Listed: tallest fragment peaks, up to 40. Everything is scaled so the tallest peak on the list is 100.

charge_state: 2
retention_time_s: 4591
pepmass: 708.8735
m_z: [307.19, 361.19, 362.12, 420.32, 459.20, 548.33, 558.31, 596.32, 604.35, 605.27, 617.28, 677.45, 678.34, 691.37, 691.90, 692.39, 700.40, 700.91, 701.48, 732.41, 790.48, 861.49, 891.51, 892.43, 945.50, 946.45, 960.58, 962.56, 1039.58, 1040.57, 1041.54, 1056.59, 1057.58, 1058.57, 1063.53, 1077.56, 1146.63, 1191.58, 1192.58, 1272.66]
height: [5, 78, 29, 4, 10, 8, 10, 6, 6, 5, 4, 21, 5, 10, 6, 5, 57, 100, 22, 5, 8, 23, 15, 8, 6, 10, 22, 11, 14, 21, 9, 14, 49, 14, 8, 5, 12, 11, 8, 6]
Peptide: QLLTLEDKDWR
How sure: 0.60
Fragment matches:
* 361.19 = y2
* 604.35 = y4
* 1056.59 = b9
* 459.20 = y3-NH3
* 1039.58 = b9-NH3

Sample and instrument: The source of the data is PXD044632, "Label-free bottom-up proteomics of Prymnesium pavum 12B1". Sample organism: Prymnesium parvum. Sample details: strain: 12B1; material: lyophilized cell pellet; extract: tryptic peptides (urea/SDS lysate). Digested with trypsin. These are CID spectra acquired on Orbitrap Fusion. Fragment tolerance: 0.5 m/z.